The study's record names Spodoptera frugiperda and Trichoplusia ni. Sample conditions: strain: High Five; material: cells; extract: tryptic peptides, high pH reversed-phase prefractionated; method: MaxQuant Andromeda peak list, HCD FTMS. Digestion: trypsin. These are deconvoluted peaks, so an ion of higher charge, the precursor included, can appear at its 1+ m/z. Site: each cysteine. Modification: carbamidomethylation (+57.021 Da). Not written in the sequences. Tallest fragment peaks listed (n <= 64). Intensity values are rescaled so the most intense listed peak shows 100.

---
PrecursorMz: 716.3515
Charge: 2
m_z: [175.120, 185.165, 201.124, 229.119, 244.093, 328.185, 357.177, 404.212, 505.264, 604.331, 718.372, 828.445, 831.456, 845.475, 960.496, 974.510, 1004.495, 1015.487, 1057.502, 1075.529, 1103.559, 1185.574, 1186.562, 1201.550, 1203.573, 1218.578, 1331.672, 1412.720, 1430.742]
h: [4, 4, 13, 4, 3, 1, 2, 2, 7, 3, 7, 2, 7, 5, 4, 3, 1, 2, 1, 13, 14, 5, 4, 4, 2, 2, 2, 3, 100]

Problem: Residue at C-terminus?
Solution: K (lysine).

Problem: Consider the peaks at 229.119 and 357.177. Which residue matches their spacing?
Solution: For a gap of 128.058, the match is glutamine (Q), with residue mass 128.059.

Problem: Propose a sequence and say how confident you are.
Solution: DLQDELNVTQEK
Probability correct: 99%

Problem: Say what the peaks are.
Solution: {"404.21": "y3", "505.26": "y4", "604.33": "y5", "718.37": "y6", "831.46": "y7", "960.50": "y8", "1075.53": "y9", "1203.57": "y10", "229.12": "b2", "357.18": "b3", "1057.50": "y9-H2O", "1185.57": "y10-H2O", "1186.56": "y10-NH3", "201.12": "a2"}